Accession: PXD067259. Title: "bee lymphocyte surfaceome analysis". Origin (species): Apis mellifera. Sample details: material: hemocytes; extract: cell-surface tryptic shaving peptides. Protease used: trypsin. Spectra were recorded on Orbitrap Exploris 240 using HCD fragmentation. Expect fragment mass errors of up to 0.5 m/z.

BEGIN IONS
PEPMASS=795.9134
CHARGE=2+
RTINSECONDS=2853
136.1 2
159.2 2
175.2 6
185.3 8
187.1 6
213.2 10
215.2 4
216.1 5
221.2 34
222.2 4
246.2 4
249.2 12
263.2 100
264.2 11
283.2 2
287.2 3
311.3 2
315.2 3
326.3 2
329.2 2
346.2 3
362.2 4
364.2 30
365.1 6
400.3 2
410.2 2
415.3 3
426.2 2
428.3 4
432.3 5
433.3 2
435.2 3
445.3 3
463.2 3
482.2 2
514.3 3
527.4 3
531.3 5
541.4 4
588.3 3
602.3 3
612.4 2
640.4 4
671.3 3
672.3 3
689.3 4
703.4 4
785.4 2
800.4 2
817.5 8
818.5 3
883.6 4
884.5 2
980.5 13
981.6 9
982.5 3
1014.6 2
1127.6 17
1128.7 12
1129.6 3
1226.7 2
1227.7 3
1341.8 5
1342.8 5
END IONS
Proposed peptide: IVLTGGVENMSQVPF (0.99)
Formula: C71H115N17O22S | Calculated mass: 1589.8123 Da | Precursor error: -0.1 ppm | Share of listed intensity explained: 33% | Bond coverage: 8 of 14 | Neutral mass: 1589.812 Da | Specificity: one end was not made by the enzyme
Matched peaks:
185.3 → a2
213.2 → b2
263.2 → y2
326.3 → b3
362.2 → y3
541.4 → b6
612.4 → a7
640.4 → b7
883.6 → b9
884.5 → b9 iso1
1014.6 → b10